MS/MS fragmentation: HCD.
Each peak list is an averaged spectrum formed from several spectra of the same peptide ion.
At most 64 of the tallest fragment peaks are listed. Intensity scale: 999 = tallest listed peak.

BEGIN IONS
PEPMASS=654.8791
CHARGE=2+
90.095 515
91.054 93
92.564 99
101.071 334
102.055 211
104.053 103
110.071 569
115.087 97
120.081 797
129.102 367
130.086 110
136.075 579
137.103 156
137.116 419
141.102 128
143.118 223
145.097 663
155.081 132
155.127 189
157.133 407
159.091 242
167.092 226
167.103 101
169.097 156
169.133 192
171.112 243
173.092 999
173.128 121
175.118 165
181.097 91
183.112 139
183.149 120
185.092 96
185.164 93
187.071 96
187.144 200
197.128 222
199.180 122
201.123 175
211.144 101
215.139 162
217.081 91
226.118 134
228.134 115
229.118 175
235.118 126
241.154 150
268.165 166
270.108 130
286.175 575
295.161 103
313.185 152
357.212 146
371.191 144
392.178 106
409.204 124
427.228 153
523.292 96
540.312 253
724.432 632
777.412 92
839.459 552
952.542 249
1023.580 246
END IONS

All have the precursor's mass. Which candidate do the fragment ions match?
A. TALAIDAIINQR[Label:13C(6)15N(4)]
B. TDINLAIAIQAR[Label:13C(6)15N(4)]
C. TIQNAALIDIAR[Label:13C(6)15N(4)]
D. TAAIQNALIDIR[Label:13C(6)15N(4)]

TALAIDAIINQR[Label:13C(6)15N(4)], candidate A. For the b and y ions, the match counts are 10 for A, 1 for B, 1 for C and 3 for D.

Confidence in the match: 99%
What each peak is:
ion	m/z
Q immonium	101.071
a2	145.097
b2-H2O	155.081
b2	173.092
b3-H2O	268.165
b3	286.175
y2	313.185
b4	357.212
internal AIDA	371.191
y3	427.228
y4	540.312
y6	724.432
y7	839.459
y8	952.542
y9	1023.580